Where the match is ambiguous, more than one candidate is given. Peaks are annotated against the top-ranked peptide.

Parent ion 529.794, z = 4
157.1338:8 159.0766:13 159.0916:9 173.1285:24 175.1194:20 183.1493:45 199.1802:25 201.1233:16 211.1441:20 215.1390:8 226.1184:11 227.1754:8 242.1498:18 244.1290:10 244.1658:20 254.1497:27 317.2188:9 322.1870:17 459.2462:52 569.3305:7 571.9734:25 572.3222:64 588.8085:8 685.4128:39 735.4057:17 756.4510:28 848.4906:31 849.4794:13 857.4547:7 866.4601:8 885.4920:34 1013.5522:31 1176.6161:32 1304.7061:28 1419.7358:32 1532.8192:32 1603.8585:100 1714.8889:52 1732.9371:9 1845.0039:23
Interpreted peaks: 159.0766 (b2), 173.1285 (internal SL-CO), 175.1194 (y1), 199.1802 (internal LL-CO), 201.1233 (internal SL), 227.1754 (internal LL), 242.1498 (internal LQ), 244.1290 (internal DK), 244.1658 (a3), 254.1497 (b3-H2O), 322.1870 (y2), 459.2462 (y3), 588.8085 (y9++), 685.4128 (y5), 756.4510 (y6), 857.4547 (y14-H2O++), 866.4601 (y14++), 885.4920 (y7), 1013.5522 (y8), 1176.6161 (y9), 1304.7061 (y10), 1419.7358 (y11), 1532.8192 (y12), 1603.8585 (y13), 1714.8889 (y14-NH3), 1845.0039 (y15)
ID: ASLLQALDKYQEALLHFR
Certainty: firm, 99%
PTMs: none
Elemental formula: C97H154N26O27
Backbone bonds with an ion: 15 of 17
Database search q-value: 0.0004
Organism: Nematostella vectensis
Observed mass: 2115.147 Da
Order not shown by the fragments: A1-S2

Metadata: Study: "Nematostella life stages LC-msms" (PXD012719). The sample is from Nematostella vectensis. Protease used: trypsin. The peptides were measured on Q Exactive. Processing: isotope clusters collapsed and converted to charge 1; other peaks left as measured.